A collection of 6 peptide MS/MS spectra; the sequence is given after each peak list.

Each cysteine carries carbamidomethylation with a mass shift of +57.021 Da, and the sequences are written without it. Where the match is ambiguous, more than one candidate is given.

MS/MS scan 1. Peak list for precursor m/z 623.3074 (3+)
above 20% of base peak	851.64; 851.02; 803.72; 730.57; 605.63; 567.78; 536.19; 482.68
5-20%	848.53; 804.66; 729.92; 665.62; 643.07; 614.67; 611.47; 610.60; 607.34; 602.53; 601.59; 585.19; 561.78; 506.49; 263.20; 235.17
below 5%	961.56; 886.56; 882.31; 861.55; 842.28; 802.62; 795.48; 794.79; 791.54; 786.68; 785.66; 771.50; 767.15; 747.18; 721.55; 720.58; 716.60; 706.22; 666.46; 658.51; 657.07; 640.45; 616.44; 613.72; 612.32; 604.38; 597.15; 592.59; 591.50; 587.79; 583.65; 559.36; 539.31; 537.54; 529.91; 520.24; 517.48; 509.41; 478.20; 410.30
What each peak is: 235.17 (a2), 263.20 (b2), 410.30 (b3), 517.48 (y4), 536.19 (y13³⁺), 537.54 (y9²⁺), 601.59 (y10²⁺), 665.62 (y11²⁺), 729.92 (y12²⁺), 803.72 (y13²⁺)
Best hit: DFFEQQEAEKVEQLK
Confidence: 0.99
PTMs: none | Elemental formula: C83H126N20O29 | Error: +0.2 ppm | Precursor neutral mass: 1866.900 Da

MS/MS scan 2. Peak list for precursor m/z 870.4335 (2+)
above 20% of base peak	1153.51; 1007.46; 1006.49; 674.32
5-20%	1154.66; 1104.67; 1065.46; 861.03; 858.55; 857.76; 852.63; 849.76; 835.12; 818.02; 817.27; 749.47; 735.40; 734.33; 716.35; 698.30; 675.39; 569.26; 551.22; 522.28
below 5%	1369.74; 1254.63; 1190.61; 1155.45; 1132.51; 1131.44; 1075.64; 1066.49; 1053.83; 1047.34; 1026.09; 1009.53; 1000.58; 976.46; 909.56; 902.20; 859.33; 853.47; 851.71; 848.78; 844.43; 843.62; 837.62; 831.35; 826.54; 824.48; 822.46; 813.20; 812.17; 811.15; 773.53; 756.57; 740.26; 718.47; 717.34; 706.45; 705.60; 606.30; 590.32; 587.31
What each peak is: 522.28 (y4), 569.26 (b5-H2O), 587.31 (b5), 716.35 (b6-H2O), 734.33 (b6), 735.40 (y6), 749.47 (y13²⁺), 822.46 (y7), 831.35 (b7), 909.56 (y8), 1006.49 (y9), 1007.46 (y9 13C), 1153.51 (y10), 1154.66 (y10 13C), 1254.63 (y11), 1369.74 (y12)
Best hit: EIQDTFPSSNVFVTR
Confidence: 0.99
PTMs: none | Elemental formula: C77H118N20O26 | Error: -0.1 ppm | Organism: Magallana gigas | Precursor neutral mass: 1738.852 Da

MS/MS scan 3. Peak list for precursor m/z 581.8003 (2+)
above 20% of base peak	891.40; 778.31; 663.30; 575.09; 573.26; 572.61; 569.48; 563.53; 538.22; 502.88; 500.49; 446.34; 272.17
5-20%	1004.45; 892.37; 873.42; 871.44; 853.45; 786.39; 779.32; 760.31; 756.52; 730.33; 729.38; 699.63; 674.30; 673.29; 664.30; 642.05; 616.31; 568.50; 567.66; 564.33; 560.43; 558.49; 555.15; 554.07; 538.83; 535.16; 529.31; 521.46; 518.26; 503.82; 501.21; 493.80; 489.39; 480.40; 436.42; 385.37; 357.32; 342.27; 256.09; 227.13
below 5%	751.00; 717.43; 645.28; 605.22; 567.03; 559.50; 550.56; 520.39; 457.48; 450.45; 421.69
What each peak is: 272.17 (b3), 446.34 (y8²⁺), 493.80 (y9-H2O²⁺), 502.88 (y9²⁺), 518.26 (y5-NH3), 529.31 (b10²⁺ or y10-H2O²⁺), 535.16 (y5), 538.22 (y10²⁺), 572.61 (parent-H2O²⁺), 645.28 (y6-H2O), 663.30 (y6), 664.30 (y6 13C), 756.52 (b7), 760.31 (y7-H2O), 778.31 (y7), 779.32 (y7 13C), 853.45 (b8-H2O), 871.44 (b8), 873.42 (y8-H2O), 891.40 (y8), 892.37 (y8 13C), 1004.45 (y9)
Best hit: SALLDKKDEGS
Confidence: 0.99
PTMs: none | Elemental formula: C48H83N13O20 | Error: -1.4 ppm | Precursor neutral mass: 1161.586 Da

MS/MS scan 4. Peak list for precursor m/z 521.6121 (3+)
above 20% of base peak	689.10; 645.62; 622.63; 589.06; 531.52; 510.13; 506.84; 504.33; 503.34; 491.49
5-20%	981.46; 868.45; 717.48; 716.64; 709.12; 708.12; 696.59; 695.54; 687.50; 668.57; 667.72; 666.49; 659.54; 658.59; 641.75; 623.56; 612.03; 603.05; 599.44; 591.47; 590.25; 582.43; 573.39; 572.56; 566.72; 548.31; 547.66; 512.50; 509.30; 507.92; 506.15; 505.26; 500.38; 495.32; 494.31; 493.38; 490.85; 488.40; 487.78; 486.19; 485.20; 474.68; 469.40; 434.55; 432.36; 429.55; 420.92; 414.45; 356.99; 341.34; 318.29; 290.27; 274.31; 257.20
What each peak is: 341.34 (y3), 469.40 (y4), 491.49 (b8²⁺), 582.43 (y5), 612.03 (b10²⁺), 695.54 (y6), 868.45 (b7), 981.46 (b8)
Best hit: DLFQNSYLLQPPK
Confidence: 0.90
PTMs: none | Elemental formula: C73H111N17O21 | Error: +0.3 ppm | Precursor neutral mass: 1561.814 Da

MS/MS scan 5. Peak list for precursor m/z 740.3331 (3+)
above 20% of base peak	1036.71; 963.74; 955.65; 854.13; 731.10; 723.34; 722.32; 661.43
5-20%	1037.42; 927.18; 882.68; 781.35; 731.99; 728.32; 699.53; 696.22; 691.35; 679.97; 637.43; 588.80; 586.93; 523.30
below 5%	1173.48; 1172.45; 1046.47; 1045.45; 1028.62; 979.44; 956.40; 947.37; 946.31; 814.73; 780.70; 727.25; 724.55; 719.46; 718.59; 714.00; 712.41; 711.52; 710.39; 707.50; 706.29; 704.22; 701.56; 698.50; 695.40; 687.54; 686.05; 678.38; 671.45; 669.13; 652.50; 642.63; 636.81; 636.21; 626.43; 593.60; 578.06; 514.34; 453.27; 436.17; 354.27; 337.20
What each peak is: 637.43 (b17³⁺), 691.35 (y12²⁺), 728.32 (y6-H2O or b13-H2O²⁺), 781.35 (b6), 854.13 (b15²⁺), 955.65 (b17²⁺), 1036.71 (y18²⁺), 1037.42 (b18²⁺)
Best hit: FRSRFSGSTM[Oxidation]SVNSM[Oxidation]DSYK
Confidence: 0.90
PTMs: oxidation on M10 and oxidation on M15 | Elemental formula: C92H143N27O33S2 | Error: -0.4 ppm | Precursor neutral mass: 2217.977 Da

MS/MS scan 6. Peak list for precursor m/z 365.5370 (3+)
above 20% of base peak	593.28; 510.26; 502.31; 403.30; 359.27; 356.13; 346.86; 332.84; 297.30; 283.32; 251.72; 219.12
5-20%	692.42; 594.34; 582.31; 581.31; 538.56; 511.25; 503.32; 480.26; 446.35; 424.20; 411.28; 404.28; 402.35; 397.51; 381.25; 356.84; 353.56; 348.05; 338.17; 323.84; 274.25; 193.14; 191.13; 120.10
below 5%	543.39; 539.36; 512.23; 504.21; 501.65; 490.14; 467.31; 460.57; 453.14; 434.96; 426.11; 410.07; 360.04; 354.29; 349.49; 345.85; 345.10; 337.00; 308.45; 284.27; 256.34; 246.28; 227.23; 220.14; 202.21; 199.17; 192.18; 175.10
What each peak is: 175.10 (y1), 251.72 (y4²⁺), 274.25 (y2), 297.30 (b5²⁺), 338.17 (b6-NH3²⁺ or b6-H2O²⁺), 346.86 (b6²⁺), 356.84 (y6-H2O²⁺), 402.35 (b7-H2O²⁺), 403.30 (y3), 404.28 (y3 13C), 411.28 (b7²⁺), 480.26 (b4), 502.31 (y4), 503.32 (y4 13C), 593.28 (b5), 594.34 (b5 13C), 692.42 (b6)
Best hit: IHNDLVEVR
Confidence: 0.99
PTMs: none | Elemental formula: C47H79N15O15 | Error: +1.1 ppm | Organism: Magallana gigas | Precursor neutral mass: 1093.589 Da

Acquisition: The sample originates from Magallana gigas. Proteins were digested with trypsin. Low-resolution MS/MS; allow 0.5 m/z on fragment masses.